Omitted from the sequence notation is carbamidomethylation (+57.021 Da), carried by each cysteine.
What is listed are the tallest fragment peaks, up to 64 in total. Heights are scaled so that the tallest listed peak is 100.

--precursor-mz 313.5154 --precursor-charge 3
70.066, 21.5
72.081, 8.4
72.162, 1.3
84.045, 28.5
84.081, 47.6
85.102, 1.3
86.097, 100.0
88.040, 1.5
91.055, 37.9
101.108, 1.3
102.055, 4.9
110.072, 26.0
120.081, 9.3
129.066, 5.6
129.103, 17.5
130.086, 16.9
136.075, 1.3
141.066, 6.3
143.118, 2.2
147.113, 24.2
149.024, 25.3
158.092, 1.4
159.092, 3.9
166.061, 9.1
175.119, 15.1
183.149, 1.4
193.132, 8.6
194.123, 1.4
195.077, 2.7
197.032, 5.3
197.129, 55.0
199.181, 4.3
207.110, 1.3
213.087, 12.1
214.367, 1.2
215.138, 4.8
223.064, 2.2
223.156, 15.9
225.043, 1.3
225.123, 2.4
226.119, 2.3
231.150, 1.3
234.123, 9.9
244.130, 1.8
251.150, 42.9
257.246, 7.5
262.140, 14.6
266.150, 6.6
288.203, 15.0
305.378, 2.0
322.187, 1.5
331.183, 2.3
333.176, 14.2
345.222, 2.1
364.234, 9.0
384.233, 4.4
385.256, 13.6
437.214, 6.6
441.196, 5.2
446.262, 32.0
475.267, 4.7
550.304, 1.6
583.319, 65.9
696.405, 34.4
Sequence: ELLHLADK - 99%
Molecular formula: C42H71N11O13
Calculated mass: 937.5233 Da
Mass error: +1.2 ppm
Matched intensity: 62%
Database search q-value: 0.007
Protein's organism: Verticillium dahliae
Labelled peaks: 147.113 is y(1), 262.140 is y(2), 333.176 is y(3), 446.262 is y(4), 583.319 is y(5), 696.405 is y(6), 129.103 is y(1)-18, 130.086 is y(1)-17, 244.130 is y(2)-18, 225.123 is b(2)-18, 475.267 is b(4)-18, 102.055 is a(1), 215.138 is a(2), 223.156 is LH-28 internal, 251.150 is LH internal, 322.187 is HLA internal, 364.234 is LLH internal, 437.214 is HLAD internal, 84.045 is imm E-18, 84.081 is imm K-17, 86.097 is imm L/I, 88.040 is imm D, 101.108 is imm K, 110.072 is imm H

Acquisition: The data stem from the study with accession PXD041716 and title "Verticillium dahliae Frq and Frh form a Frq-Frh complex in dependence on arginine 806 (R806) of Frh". Organism of origin: Verticillium dahliae JR2. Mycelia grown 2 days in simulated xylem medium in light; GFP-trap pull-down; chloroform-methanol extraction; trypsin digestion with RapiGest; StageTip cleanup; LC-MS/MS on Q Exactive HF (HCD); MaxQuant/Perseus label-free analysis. Sample conditions: strain: JR2; material: mycelium; medium: simulated xylem medium; time: 2 days; extract: GFP pull-down eluate. Digestion protease: trypsin. Which instrument? Q Exactive HF. Charge deconvolution was applied to those fragments whose charge was readable.